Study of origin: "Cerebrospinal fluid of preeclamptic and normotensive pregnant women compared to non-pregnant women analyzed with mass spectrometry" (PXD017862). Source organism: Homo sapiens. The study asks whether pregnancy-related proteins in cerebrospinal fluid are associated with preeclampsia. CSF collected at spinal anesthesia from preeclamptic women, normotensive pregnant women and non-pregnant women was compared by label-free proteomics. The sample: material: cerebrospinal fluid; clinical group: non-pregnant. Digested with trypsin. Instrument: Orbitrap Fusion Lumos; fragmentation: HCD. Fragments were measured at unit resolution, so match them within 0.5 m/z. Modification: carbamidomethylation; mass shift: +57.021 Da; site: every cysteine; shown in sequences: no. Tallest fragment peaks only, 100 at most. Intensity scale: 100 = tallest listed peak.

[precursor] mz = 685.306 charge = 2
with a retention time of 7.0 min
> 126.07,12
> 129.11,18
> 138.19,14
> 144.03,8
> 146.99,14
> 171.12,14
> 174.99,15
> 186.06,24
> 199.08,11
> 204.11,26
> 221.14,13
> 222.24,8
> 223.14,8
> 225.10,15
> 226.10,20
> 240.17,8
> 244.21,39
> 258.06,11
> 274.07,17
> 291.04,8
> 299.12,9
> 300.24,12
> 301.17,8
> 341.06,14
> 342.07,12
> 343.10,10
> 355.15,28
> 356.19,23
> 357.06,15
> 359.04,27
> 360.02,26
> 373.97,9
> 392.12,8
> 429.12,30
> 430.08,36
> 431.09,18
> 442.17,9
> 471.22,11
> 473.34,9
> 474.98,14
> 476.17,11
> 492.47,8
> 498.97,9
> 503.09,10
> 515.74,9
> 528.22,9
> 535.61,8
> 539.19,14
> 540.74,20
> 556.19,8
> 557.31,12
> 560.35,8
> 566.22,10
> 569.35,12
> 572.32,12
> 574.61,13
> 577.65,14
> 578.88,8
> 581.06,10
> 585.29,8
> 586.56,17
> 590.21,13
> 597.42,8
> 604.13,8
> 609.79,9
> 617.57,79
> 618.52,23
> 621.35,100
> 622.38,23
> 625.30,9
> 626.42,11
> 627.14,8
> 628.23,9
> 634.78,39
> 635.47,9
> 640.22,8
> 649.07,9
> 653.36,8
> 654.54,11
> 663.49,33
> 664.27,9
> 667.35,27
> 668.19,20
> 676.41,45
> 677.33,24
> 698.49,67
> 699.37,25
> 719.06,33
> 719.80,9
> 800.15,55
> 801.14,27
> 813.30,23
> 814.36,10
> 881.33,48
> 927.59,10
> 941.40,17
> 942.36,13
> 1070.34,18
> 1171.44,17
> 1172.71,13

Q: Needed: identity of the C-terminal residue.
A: Residue: arginine (R).

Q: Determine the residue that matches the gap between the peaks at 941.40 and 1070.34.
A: The distance between the peaks is 128.94, which fits the residue mass of glutamate (E), 129.04.

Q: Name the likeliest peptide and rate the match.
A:
- TPTEKDEYACR, probability 99%

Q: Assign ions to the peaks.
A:
* 171.12 = a2
* 174.99 = y1
* 199.08 = b2
* 300.24 = b3
* 429.12 = b4
* 471.22 = y7^2
* 539.19 = b5-18
* 557.31 = b5
* 569.35 = y4
* 634.78 = y10^2
* 676.41 = precursor-18^2
* 698.49 = y5
* 699.37 = y5 13C
* 813.30 = y6
* 814.36 = y6 13C
* 941.40 = y7
* 942.36 = y7 13C
* 1070.34 = y8
* 1171.44 = y9

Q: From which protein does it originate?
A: Beta-2-microglobulin (B2M, P61769), residues 91 to 101.

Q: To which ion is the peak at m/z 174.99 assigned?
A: The peak at m/z 174.99 is assigned to y1, which represents the last residue (R), charge 1+.